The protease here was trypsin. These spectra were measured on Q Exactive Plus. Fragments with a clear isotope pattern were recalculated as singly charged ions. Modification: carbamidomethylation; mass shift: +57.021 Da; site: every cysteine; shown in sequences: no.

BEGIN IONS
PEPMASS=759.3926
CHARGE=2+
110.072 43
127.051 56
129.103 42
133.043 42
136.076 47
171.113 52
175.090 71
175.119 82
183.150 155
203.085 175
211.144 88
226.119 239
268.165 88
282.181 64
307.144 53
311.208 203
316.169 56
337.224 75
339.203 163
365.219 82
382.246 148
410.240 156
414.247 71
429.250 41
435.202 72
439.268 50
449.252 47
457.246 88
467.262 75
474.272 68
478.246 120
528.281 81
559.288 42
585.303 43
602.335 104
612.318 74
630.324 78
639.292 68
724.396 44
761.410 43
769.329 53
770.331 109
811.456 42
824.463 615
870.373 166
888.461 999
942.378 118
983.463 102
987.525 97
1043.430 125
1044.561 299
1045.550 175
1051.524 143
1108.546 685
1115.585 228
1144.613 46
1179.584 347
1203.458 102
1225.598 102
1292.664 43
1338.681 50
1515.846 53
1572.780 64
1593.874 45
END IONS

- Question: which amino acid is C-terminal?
  Arginine (R).

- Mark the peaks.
  y8 (888.461), y10 (1108.546), y8-64 (824.463), y11 (1179.584), b3 (226.119), y11-64 (1115.585), a4 (311.208), b4 (339.203), b5 (410.240), int(PL-28) (183.150), a5 (382.246), y9 (1051.524), y4 (478.246), y9-64 (987.525), int(GPL) (268.165), int(PL) (211.144), y1 (175.119), b7 (630.324), b6 (467.262), b7-18 (612.318), y4-64 (414.247), int(PLA) (282.181), a6 (439.268), immonium Y (136.076), b6-18 (449.252), y12 (1292.664)

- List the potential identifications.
  AGPLAGYPVVDM(+15.99)GVR
Reliability: 0.99
Other candidates: none

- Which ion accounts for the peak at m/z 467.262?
  That's b6 at m/z 467.262, in other words the first 6 residues (AGPLAG), charge 1+.